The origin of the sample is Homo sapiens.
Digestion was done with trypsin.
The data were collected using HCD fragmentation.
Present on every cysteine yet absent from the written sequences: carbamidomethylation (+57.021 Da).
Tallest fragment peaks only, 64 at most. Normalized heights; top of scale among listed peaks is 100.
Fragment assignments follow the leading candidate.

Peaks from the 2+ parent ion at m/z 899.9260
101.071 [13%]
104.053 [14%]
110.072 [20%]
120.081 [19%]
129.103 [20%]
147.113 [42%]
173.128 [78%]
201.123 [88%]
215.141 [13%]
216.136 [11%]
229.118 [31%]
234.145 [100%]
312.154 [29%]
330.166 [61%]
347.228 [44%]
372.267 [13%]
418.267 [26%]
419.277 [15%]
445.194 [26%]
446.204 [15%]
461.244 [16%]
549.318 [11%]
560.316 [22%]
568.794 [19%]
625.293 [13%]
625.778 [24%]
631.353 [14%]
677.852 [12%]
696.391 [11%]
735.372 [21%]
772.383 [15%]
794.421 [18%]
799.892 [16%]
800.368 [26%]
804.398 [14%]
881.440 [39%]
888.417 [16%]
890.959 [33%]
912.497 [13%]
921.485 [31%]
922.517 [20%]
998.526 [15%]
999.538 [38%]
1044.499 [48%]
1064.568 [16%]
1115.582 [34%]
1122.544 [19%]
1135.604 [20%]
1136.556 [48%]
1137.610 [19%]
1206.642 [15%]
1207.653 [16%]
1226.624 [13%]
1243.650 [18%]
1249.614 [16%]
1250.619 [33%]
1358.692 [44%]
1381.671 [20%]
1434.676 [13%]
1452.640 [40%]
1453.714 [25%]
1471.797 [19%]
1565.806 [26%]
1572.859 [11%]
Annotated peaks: {"y1": 147.11, "y2": 234.15, "y3": 347.23, "y4": 418.27, "b2": 201.12, "b3": 330.17, "b4": 445.19, "y1-H2O": 129.10, "y2-H2O": 216.14, "b3-H2O": 312.15, "a2": 173.13, "imm(Q)": 101.07, "imm(M)": 104.05, "imm(H)": 110.07, "imm(F)": 120.08}
Proposed peptide: SIEDFAHSSFQMALSK picked at isotope +1 (45%) / SIEDFAHSSFQ(deam)MALSK (45%)
The 1 Da shift has two readings: isotope or deamidation.
From protein: Isocitrate dehydrogenase [NADP] cytoplasmic (IDH1, O75874)
Protein positions: 188-203
Taxon: Homo sapiens
Measured neutral mass: 1797.837 Da (M+1 peak)